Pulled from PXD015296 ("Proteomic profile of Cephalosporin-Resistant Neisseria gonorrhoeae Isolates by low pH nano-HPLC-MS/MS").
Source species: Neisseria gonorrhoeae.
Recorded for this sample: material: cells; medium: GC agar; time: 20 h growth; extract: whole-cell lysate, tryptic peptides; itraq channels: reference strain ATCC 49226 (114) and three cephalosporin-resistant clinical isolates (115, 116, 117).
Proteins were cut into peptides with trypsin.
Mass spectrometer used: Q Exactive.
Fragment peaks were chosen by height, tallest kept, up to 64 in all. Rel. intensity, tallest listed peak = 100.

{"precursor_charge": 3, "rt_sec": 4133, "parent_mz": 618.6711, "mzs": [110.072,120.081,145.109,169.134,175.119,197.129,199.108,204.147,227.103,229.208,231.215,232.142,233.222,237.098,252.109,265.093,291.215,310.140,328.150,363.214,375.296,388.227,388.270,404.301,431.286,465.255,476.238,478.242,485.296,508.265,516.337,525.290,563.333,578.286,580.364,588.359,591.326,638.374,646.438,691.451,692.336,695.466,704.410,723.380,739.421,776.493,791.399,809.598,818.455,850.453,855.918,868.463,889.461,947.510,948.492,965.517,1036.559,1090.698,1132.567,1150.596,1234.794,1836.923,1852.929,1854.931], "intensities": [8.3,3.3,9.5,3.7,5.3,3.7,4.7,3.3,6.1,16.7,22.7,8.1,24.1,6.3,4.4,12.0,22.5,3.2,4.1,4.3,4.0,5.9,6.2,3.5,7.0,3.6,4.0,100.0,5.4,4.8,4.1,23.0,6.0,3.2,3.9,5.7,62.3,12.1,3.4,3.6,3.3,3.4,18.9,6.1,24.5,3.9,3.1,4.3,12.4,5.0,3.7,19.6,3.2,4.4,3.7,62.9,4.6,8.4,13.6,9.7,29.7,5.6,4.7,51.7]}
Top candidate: [iTRAQ4plex]-AFDIINAPETLHNVR [very strong]
Mods: an iTRAQ 4-plex tag on the N-terminus
Monoisotopic mass: 1852.9917 Da
Mass error: -0.1 ppm
Share of listed intensity explained: 58%
Protein's organism: Neisseria gonorrhoeae
Precursor neutral mass: 1852.991 Da
Residues the ladder does not order: A1-F2, N13-V14
Ion assignments: y1 +R (175.12) | y3 +NV (388.23) | y4 +H (525.29) | y5 +L (638.37) | y6 +T (739.42) | y7 +E (868.46) | y8 +P (965.52) | y9 +A (1036.56) | y10 +N (1150.60) | b2 +[iTRAQ4plex]-AF (363.21) | b3 +D (478.24) | b4 +I (591.33) | b5 +I (704.41) | b6 +N (818.46) | y4-NH3 (508.27) | y7-H2O (850.45) | y8-H2O (947.51) | y8-NH3 (948.49) | a4 (563.33) | internal PE-CO (199.11) | internal PE (227.10) | internal HN (252.11) | internal PET-H2O (310.14) | internal PET (328.15) | internal PETLHN (692.34) | imm(H) (110.07) | imm(F) (120.08) | intact tag (145.11)